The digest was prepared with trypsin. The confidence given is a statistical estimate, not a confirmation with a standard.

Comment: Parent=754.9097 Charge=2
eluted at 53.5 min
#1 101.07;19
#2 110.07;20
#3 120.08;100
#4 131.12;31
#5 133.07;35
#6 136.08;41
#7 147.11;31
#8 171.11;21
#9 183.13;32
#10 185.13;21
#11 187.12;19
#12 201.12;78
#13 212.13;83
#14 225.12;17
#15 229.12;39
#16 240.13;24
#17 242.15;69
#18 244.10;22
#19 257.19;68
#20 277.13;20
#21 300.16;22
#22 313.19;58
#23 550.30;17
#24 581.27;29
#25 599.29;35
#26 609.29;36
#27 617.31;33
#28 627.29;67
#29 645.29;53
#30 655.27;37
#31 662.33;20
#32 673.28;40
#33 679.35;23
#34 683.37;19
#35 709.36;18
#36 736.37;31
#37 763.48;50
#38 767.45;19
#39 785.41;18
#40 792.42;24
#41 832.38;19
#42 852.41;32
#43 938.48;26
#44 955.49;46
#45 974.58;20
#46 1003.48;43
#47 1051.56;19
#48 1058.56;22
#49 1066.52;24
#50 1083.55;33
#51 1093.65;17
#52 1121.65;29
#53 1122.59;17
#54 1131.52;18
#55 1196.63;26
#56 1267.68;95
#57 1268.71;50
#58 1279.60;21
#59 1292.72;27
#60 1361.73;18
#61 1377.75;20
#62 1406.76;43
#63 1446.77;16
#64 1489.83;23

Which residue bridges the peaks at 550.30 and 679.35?
Measured gap 129.05 versus residue mass 129.04: a match to glutamate (E).

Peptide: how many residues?
12 amino acid residues.

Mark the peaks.
550.30,y4
679.35,y5
792.42,y6
955.49,y7
1083.55,y8
1196.63,y9
1267.68,y10
242.15,b2
313.19,b3
1066.52,y8-NH3
225.12,b2-NH3
101.07,imm Q
120.08,imm F
136.08,imm Y

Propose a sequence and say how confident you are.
{"IQALQYLEQFQK": "99%"}

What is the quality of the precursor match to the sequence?
Expected m/z 754.9090; deviation +0.9 ppm.

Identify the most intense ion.
The peak at m/z 120.08 belongs to imm F, i.e. the immonium ion of phenylalanine.